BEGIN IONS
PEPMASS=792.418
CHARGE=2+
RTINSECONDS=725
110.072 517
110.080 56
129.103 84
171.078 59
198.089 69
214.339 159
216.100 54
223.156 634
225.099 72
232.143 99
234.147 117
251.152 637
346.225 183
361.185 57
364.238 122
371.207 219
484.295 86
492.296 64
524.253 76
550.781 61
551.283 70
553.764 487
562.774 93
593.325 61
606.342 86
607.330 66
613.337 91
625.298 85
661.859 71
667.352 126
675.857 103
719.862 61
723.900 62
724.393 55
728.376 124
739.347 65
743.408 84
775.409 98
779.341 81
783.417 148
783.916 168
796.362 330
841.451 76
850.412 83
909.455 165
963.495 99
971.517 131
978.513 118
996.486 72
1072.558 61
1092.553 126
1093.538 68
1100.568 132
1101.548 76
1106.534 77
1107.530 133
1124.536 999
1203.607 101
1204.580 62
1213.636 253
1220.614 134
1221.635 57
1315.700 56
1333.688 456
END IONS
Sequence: HIIQNHIDEIHSK - secure, 99%
Modifications: none
Formula: C69H110N22O21
Matched intensity: 58%
Source protein: Interferon-induced GTP-binding protein Mx isoform X1 (mxh, A0AB32TL74)
Organism: Danio rerio
Neutral mass: 1582.821 Da
Residues the ladder does not order: S12-K13
Fragment annotation: 251.15: b2; 223.16: a2; 110.07: immonium H; 1333.69: y11; 1213.64: b10; 371.21: y3; 346.23: b3-H2O; 783.92: precursor-NH3(2+); 783.42: precursor-H2O(2+); 1220.61: y10; 1100.57: b9; 971.52: b8; 1092.55: y9; 667.35: y11(2+); 728.38: y6; 364.24: b3; 978.51: y8; 234.15: y2; 675.86: b11(2+); 1203.61: y10-NH3; 613.34: y5; 484.30: y4; 606.34: b5; 129.10: y1-H2O; 743.41: b6; 841.45: y7; 225.10: HS internal; 551.28: b9(2+) 13C; 607.33: b10(2+); 492.30: b4; 723.90: y12(2+); 550.78: b9(2+); 1072.56: a9; 1315.70: y11-H2O

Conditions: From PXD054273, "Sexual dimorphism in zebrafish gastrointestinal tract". The specimen is from Danio rerio. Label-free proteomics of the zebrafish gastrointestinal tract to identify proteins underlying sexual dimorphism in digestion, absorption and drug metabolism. Experimental condition: material: gastrointestinal tract. Proteolysis was carried out with trypsin. MS2 spectra: HCD, acquired on Q Exactive HF.